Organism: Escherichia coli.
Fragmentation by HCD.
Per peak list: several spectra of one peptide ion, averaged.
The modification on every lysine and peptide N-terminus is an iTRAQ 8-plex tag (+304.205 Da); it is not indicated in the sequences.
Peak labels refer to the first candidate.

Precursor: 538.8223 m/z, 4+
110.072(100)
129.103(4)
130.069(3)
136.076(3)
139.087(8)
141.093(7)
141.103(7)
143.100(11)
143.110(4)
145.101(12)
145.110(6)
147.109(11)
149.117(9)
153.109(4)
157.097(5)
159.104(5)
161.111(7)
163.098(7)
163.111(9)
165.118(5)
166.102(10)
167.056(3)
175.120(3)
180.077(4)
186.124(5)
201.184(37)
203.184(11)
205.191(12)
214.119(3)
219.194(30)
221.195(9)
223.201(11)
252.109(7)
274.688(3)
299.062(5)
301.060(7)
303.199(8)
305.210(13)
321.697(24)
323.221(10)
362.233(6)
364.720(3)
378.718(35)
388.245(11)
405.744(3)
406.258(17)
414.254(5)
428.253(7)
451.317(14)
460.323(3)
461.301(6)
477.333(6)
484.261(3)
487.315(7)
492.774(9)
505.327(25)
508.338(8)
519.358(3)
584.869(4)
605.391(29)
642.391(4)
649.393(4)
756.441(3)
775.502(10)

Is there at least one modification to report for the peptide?
The answer is no.

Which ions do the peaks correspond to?
451.317 = y1; 508.338 = y2; 605.391 = y3; 303.199 = y3^2+; 584.869 = y5^2+; 649.393 = y6^2+; 406.258 = b1; 505.327 = b2; 642.391 = b3; 321.697 = b3^2+; 378.718 = b4^2+; 428.253 = b5^2+; 492.774 = b6^2+; 487.315 = b2-H2O; 484.261 = b6-NH3^2+; 477.333 = a2; 186.124 = NV-CO internal; 214.119 = NV internal; 252.109 = HN internal; 110.072 = Imm-H; 305.210 = cleaved tag

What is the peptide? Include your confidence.
TVHNVEMKPGK
Est. probability: 99%

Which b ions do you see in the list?
b1, b2, b3, b4, b5 and b6.

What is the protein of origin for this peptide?
Large ribosomal subunit protein uL2 (rplB, P60422), residues 140 to 150.

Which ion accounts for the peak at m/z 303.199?
Ion: y3^2+. m/z: 303.199. Corresponds to the last 3 residues (PGK), charge 2+.